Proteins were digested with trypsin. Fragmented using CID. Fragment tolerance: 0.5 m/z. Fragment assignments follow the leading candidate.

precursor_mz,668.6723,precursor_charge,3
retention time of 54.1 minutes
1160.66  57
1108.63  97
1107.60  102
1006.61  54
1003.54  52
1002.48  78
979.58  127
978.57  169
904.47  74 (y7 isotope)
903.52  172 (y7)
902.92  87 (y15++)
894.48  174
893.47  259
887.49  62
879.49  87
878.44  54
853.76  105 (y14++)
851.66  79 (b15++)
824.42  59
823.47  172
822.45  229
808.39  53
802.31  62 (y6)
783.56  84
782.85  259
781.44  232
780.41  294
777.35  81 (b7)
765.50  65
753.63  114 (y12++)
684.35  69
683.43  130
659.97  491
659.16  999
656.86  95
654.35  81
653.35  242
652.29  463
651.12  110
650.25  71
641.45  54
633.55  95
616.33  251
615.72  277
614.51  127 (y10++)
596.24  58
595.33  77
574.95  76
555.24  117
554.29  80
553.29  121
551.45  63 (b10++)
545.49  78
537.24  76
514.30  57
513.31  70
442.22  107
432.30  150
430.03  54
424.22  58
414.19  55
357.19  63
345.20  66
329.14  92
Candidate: AQVSIYDPQVTEEQIQR
Confidence in the match: 0.90
Other candidates: none found
PTMs: none
Formula: C86H138N24O31
Error: -0.5 ppm
Bonds covered: 7 of 16